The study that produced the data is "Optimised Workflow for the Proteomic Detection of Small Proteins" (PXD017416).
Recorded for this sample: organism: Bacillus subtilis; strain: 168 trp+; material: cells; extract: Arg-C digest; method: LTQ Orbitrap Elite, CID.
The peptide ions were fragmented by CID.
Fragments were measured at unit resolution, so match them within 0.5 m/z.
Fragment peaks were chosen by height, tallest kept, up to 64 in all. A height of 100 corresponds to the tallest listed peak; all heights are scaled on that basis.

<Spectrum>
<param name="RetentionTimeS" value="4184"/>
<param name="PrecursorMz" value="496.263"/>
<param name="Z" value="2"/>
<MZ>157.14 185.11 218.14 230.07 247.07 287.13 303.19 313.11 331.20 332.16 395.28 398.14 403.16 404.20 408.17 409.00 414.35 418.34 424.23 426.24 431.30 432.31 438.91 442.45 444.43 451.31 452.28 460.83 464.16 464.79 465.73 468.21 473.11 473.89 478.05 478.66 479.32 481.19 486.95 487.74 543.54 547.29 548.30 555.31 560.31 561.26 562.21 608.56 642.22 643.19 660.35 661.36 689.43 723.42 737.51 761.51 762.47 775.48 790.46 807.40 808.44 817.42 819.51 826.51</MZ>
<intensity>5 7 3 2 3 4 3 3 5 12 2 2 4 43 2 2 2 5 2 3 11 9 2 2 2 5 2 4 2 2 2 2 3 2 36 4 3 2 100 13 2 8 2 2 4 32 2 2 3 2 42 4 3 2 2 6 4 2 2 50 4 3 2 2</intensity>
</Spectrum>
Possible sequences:
1) ALFVEEQR, probability 99%
Modified residues: none
Formula: C44H70N12O14
Calculated monoisotopic mass: 990.5134 Da
Share of listed intensity explained: 63%
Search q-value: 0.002
Measured neutral mass: 990.511 Da
Stretches of unproven order: none
Interpreted peaks:
  303.19 y(2) +QR
  561.26 y(4) +EE
  660.35 y(5) +V
  807.40 y(6) +F
  404.20 y(6)(2+)
  460.83 y(7)(2+) +L
  185.11 b(2) +AL
  332.16 b(3) +F
  431.30 b(4) +V
  560.31 b(5) +E
  689.43 b(6) +E
  817.42 b(7) +Q
  486.95 precursor-18(2+)
  562.21 y(4) 13C
  808.44 y(6) 13C